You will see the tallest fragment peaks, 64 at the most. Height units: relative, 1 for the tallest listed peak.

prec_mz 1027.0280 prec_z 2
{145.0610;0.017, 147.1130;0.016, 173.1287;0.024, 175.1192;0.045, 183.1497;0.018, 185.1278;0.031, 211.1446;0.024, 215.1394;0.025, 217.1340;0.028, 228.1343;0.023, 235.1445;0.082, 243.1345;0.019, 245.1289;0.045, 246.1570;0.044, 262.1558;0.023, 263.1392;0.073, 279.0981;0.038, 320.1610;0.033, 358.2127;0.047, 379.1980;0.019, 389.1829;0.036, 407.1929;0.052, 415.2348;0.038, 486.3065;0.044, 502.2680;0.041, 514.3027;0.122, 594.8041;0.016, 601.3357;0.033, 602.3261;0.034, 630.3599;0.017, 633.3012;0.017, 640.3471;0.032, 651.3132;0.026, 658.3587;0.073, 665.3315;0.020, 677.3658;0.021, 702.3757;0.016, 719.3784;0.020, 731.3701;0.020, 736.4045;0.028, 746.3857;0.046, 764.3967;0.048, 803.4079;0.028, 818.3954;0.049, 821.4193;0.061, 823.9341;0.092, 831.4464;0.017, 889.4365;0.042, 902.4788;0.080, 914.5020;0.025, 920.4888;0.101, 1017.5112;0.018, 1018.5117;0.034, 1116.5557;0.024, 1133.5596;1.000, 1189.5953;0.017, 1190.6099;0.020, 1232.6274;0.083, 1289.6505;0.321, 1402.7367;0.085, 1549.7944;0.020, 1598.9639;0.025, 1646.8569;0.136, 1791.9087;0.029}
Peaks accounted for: 1133.56 y10, 1289.65 y12, 1646.86 y15, 514.30 int. PFLGV, 920.49 b9, 823.93 y15++, 1402.74 y13, 1232.63 y11, 235.14 a2, 902.48 b9-H2O, 263.14 b2, 821.42 b8, 407.19 b4, 818.40 y7, 764.40 b7, 358.21 int. PFL, 746.39 b7-H2O, 175.12 y1, 245.13 b2-H2O, 246.16 y2, 889.44 y8, 415.23 int. PFLG, 389.18 b4-H2O, 1018.51 parent-NH3++, 602.33 y5, 320.16 b3, 803.41 b8-H2O, 736.40 a7, 651.31 b6, 215.14 int. LE-CO, 228.13 int. NL, 1549.79 y14, 731.37 y6, 379.20 a4, 243.13 int. LE, 145.06 int. GS, 633.30 b6-H2O
Candidate sequences: {"YVGSPFLGVPFASENLEAR": 0.99}
Mods: none; Elemental formula: C95H141N23O28; Precursor error: +4.8 ppm; Share of listed intensity explained: 81%; Bond coverage: 14 of 18; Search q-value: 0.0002; Taxon: Drosophila melanogaster; Precursor neutral mass: 2052.041 Da; Order taken from the database: Y1-V2, P10-F11, N15-E17

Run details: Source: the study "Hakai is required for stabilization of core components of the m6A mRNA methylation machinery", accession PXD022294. The origin of the sample is Drosophila melanogaster. Digestion was done with trypsin. MS2 spectra: HCD, acquired on Q Exactive Plus.